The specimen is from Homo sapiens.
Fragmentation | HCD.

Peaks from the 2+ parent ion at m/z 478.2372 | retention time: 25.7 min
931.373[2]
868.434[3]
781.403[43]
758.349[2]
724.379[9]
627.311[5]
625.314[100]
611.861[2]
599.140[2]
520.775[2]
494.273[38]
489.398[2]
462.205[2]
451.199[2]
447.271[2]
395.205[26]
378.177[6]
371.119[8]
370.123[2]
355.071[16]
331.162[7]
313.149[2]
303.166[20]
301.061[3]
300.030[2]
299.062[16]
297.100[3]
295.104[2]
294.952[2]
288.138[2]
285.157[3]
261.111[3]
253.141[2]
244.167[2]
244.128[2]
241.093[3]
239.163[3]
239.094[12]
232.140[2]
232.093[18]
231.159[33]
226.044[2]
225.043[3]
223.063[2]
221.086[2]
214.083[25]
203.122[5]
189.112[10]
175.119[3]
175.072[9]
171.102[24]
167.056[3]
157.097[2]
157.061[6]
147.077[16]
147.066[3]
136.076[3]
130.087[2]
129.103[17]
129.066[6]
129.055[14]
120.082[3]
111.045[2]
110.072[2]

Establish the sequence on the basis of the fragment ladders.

A neutral mass of 954.460 Da follows from the precursor at m/z 478.2372 with charge 2+.

Reading the y ions from the C-terminus, with water plus a proton (19.018) as the start:
y1 175.119: +156.101 = R
y2 232.140: +57.021 = G
y3 395.205: +163.065 = Y
y4 494.273: +99.068 = V
y5 625.314: +131.041 = M
y6 724.379: +99.065 = V
y7 781.403: +57.024 = G
y8 868.434: +87.031 = S
From the end of the y ladder to the whole peptide (MH+): 87.03 = S

b ions: N-terminus first, starting mass one proton (1.007):
b2 175.072: +174.065 = maybe S + S
b3 232.093: +57.021 = G
b4 331.162: +99.069 = V
b5 462.205: +131.043 = M

Result: SSGVMVYGR, 954.459 Da (calculated).

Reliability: 99%
Matched peaks:
- 625.314: y5
- 781.403: y7
- 494.273: y4
- 395.205: y3
- 214.083: b3-H2O
- 303.166: a4
- 232.093: b3
- 129.103: int(GV-CO)
- 147.077: a2
- 175.072: b2
- 724.379: y6
- 331.162: b4
- 378.177: y3-NH3
- 157.061: b2-H2O
- 175.119: y1
- 136.076: immonium Y
- 868.434: y8
- 232.140: y2
- 462.205: b5
- 288.138: int(GVM)
- 157.097: int(GV)
- 244.128: int(SGV)
- 313.149: b4-H2O
- 451.199: int(MVYG)